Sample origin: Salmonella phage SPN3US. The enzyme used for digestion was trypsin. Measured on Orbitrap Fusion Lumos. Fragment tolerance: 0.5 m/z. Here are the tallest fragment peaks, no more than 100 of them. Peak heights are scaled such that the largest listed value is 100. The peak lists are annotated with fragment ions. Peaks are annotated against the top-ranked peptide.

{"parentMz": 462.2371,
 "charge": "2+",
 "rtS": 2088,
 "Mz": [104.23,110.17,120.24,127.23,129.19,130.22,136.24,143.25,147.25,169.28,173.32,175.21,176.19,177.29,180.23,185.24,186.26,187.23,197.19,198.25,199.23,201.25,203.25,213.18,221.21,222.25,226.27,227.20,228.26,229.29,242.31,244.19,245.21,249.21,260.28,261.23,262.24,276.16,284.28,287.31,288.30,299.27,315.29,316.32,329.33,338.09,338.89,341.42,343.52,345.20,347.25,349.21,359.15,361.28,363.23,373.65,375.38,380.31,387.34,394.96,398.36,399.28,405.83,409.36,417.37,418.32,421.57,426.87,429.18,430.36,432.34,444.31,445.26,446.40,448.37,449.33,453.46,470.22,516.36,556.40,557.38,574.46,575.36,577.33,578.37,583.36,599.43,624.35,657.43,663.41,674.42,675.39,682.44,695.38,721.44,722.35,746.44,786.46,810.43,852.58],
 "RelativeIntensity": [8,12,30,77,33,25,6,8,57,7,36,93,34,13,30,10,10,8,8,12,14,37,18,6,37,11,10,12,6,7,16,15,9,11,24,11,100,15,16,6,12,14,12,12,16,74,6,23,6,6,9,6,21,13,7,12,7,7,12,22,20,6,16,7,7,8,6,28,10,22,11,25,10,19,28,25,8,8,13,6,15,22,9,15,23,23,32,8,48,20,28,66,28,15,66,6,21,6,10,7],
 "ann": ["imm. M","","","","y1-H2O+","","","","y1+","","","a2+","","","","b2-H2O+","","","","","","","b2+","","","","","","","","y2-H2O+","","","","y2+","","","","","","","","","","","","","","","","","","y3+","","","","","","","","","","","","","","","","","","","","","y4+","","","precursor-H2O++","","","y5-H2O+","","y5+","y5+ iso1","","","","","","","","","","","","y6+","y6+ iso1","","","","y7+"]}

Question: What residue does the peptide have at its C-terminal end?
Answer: K, lysine.

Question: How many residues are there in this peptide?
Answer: It contains 8 residues.

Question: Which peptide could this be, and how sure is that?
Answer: AMM[Oxidation]QSVLK - 99%

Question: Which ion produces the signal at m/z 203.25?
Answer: m/z 203.25 corresponds to b2+, i.e. the first 2 residues (AM), charge 1+.

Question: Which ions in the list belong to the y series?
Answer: y1, y2, y3, y4, y5, y6 and y7.

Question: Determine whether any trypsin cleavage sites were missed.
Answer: It has none.

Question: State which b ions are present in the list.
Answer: b2.